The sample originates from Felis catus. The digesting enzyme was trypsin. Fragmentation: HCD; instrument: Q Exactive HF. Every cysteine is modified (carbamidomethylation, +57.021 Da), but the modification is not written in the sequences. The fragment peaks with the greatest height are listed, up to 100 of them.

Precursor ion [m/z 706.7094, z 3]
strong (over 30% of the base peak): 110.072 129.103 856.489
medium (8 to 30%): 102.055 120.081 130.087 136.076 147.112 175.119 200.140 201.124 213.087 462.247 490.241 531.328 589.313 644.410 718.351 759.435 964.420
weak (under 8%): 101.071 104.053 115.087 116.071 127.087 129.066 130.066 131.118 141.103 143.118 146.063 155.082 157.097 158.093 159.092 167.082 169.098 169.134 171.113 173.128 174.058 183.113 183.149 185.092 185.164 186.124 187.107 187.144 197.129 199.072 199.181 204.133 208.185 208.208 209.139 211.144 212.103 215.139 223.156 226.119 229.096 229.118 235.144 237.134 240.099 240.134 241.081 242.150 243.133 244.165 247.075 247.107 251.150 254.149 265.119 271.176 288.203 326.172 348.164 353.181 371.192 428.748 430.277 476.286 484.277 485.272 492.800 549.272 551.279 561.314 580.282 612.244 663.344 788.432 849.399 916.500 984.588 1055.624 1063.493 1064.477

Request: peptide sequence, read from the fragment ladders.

Neutral mass 2117.106 Da (precursor m/z 706.7094, 3+).

Series: y; read from: C-terminus; start: water plus a proton (19.018):
y1 175.119: +156.101 = R
y2 288.203: +113.084 = L/I
y4 430.277: +142.074 = a gap consistent with A + A
y5 531.328: +101.051 = T
y6 644.410: +113.082 = L/I
y7 759.435: +115.025 = D
y8 856.489: +97.054 = P
y9 984.588: +128.099 = K
y10 1055.624: +71.036 = A
Interval from the last y ion to the full peptide (MH+): 1062.49 = residues not identified by this step

b series, N-terminal end first, starting from the mass of a proton (1.007):
b? 240.099: +239.092 = residues not identified by this step
b? 353.181: +113.082 = L/I
b? 490.241: +137.060 = H
b? 589.313: +99.072 = V
b? 718.351: +129.038 = E
b? 849.399: +131.048 = M
b? 964.420: +115.021 = D
b? 1063.493: +99.073 = V

Combined: <239.092>LHVEMDVAKPDLT<142.074>LR. These steps give only the mass of each gap. Leu and Ile weigh the same, so both are written L.

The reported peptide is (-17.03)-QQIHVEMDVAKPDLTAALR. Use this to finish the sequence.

(-17.03)-QQ weighs 239.091, for the gap of 239.092.
AA weighs 142.074, for the gap of 142.074.
Calculated mass 2117.094 Da; observed 2117.106 Da.

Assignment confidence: 0.99
Fragment assignments: Q immonium at 101.071 | E immonium at 102.055 | M immonium at 104.053 | H immonium at 110.072 | y1-NH3 at 158.093 | y1 at 175.119 | a2 at 212.103 | b2 at 240.099 | y2-NH3 at 271.176 | y2 at 288.203 | internal PDL at 326.172 | b3 at 353.181 | y8(2+) at 428.748 | y4 at 430.277 | a4 at 462.247 | y9-NH3(2+) at 484.277 | b4 at 490.241 | y9(2+) at 492.800 | y5 at 531.328 | a5 at 561.314 | b5 at 589.313 | y6 at 644.410 | b6 at 718.351 | y7 at 759.435 | b7 at 849.399 | y8 at 856.489 | b8 at 964.420 | y9 at 984.588 | y10 at 1055.624 | b9 at 1063.493